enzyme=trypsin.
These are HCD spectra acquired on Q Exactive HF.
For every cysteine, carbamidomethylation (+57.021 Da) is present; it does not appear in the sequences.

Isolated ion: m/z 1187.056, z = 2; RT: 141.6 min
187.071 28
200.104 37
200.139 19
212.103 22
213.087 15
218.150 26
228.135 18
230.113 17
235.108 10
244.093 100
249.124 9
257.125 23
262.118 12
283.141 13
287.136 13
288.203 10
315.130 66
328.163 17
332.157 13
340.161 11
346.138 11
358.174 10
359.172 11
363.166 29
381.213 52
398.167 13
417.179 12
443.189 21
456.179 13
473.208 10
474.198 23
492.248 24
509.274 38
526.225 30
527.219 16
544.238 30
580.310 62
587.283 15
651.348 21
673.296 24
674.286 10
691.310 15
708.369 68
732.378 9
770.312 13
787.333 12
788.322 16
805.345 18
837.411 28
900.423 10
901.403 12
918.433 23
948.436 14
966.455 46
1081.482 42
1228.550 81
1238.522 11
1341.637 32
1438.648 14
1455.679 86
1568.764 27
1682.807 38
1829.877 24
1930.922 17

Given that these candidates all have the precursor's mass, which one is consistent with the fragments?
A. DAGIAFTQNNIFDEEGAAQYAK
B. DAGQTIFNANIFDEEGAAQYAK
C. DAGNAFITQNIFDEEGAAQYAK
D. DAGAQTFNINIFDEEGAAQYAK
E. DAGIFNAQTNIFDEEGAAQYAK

D, DAGAQTFNINIFDEEGAAQYAK. Matched b and y ions by option: 15 for A, 16 for B, 15 for C, 24 for D and 15 for E.

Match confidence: 0.99
Explained peaks:
- b2, 187.071
- AQ internal, 200.104
- y2-18, 200.139
- QT-18 internal, 212.103
- y2, 218.150
- NI internal, 228.135
- QT internal, 230.113
- YA internal, 235.108
- b3, 244.093
- TF internal, 249.124
- GAQ internal, 257.125
- FN internal, 262.118
- a4, 287.136
- b4, 315.130
- AGAQ internal, 328.163
- GAQT internal, 358.174
- TFN internal, 363.166
- y3, 381.213
- b5, 443.189
- y4-17, 492.248
- y4, 509.274
- b6-18, 526.225
- b6, 544.238
- y5, 580.310
- y6, 651.348
- b7-18, 673.296
- b7-17, 674.286
- b7, 691.310
- y7, 708.369
- b8-18, 787.333
- b8-17, 788.322
- b8, 805.345
- y8, 837.411
- b9-18, 900.423
- b9-17, 901.403
- b9, 918.433
- y9-18, 948.436
- y9, 966.455
- y10, 1081.482
- y11, 1228.550
- y12, 1341.637
- y13-17, 1438.648
- y13, 1455.679
- y14, 1568.764
- y15, 1682.807
- y16, 1829.877
- y17, 1930.922